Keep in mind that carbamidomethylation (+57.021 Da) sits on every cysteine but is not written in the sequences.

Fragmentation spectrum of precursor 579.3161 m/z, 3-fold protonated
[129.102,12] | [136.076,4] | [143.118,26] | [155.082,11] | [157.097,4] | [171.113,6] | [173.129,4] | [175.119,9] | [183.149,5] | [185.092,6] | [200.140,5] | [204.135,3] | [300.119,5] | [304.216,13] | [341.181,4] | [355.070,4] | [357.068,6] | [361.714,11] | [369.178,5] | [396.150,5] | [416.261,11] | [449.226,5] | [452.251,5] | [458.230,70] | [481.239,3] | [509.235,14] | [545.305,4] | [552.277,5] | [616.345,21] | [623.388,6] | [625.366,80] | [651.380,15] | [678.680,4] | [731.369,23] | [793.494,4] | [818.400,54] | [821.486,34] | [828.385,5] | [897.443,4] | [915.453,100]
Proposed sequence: GIAKPTGPVPSDAELQR
Reliability: near certain, 99%
Formula: C75H126N22O25
Calculated monoisotopic mass: 1734.9264 Da
Mass error: +0.0 ppm
Share of listed intensity explained: 81%
Bonds covered: 10 of 16
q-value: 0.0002
Organism: Synechocystis sp.
Observed mass: 1734.926 Da
Assignments: 143.118: a2; 155.082: internal GP; 157.097: internal PS-CO; 171.113: b2; 175.119: y1; 185.092: internal PS; 200.140: internal AK; 300.119: internal PSD; 361.714: b8^2+; 416.261: y3; 449.226: y8-H2O^2+; 452.251: internal PTGPV; 458.230: y8^2+; 545.305: y4; 616.345: y5; 625.366: b7; 731.369: y6; 793.494: a9; 818.400: y7; 821.486: b9; 897.443: y8-H2O; 915.453: y8

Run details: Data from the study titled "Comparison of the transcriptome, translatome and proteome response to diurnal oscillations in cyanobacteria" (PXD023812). Species sampled: Synechocystis sp. PCC 6803 substr. GT-I. Sample conditions: strain: PCC 6803 substrain GT-I; material: cells; medium: BG-11; setting: turbidostat photobioreactor, artificial day-night light regime, 7% CO2. Proteins were digested with trypsin. Data were collected with HCD fragmentation on Q Exactive HF.